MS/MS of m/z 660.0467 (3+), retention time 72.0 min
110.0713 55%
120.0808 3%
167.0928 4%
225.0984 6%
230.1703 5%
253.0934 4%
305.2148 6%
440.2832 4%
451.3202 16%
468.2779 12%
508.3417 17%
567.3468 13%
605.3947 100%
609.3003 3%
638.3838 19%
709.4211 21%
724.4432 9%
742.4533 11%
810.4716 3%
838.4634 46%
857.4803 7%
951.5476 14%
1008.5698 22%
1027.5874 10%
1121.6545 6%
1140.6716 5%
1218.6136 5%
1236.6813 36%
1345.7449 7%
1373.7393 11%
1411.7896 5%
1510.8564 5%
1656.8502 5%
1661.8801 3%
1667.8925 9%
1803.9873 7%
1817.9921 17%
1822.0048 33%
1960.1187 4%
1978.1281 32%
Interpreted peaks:
- 110.0713: imm H
- 225.0984: DH-CO internal
- 253.0934: DH internal
- 305.2148: tag ion
- 440.2832: a1
- 451.3202: y1
- 468.2779: b1
- 508.3417: y2
- 567.3468: b2
- 605.3947: y3
- 638.3838: b3
- 709.4211: b4
- 724.4432: y4-H2O
- 742.4533: y4
- 810.4716: a5
- 838.4634: b5
- 857.4803: y5
- 951.5476: b6
- 1008.5698: b7
- 1027.5874: y7
- 1121.6545: b8
- 1140.6716: y8
- 1236.6813: b9
- 1345.7449: a10
- 1373.7393: b10
- 1411.7896: y11
- 1510.8564: y12
- 1978.1281: p
Top candidate: [+304.2071]-YVAAELGLDHPGK[+304.2071], probability 99%
Calculated monoisotopic mass: 1977.1181 Da; Precursor mass error: +0.1 ppm; Share of listed intensity explained: 84%; Bonds covered: 12 of 12; Source protein: Uridine phosphorylase (Upp1, Q499V1); Stretches of unproven order: none

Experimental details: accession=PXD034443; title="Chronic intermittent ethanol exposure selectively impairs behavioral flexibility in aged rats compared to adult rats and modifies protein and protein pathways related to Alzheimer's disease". Species of origin: Rattus norvegicus. The sample: material: hippocampus; time: young adult (8 weeks old at start); tmt mix: ethanol gavage and water gavage rats; fraction: 4. For digestion, trypsin was used. The data come from Q Exactive HF.